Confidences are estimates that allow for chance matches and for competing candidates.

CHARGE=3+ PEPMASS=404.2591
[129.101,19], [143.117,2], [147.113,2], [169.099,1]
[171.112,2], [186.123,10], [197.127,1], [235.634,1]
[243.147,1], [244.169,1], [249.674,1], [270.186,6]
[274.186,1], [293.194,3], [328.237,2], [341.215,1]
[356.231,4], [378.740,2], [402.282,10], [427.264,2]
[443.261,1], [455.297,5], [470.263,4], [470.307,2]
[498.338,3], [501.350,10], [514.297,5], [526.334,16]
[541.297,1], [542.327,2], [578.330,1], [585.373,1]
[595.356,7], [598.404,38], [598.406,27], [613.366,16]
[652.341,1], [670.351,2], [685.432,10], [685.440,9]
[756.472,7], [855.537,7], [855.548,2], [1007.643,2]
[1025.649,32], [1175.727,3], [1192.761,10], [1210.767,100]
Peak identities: {"147.113": "y1", "402.282": "y3", "501.350": "y4", "598.404": "y5", "685.432": "y6", "756.472": "y7", "378.740": "y7^2", "855.537": "y8", "1025.649": "y10", "186.123": "b2", "243.147": "b3", "356.231": "b4", "455.297": "b5", "526.334": "b6", "613.366": "b7", "129.101": "y1-H2O", "1007.643": "y10-H2O", "169.099": "b2-NH3", "595.356": "b7-H2O", "498.338": "a6", "585.373": "a7", "1210.767": "p", "143.117": "internal GI-CO", "171.112": "internal GI", "197.127": "internal PV"}
Best candidate: GKGIVASPVVRK [0.98]
Modified residues: none; Chemical formula: C54H99N17O14; Mass error: -0.2 ppm; Intensity explained: 78%; Cleavages seen: 9 of 11; Neutral mass: 1209.755 Da; Stretches of unproven order: G1-K2, V10-R11

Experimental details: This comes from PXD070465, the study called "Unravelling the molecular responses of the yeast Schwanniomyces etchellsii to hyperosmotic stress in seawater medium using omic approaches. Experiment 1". Sample details: organism: Schwanniomyces etchellsii; strain: CECT 11406; material: yeast cells. The protein sample was treated with trypsin for digestion. MS used: TripleTOF 6600+.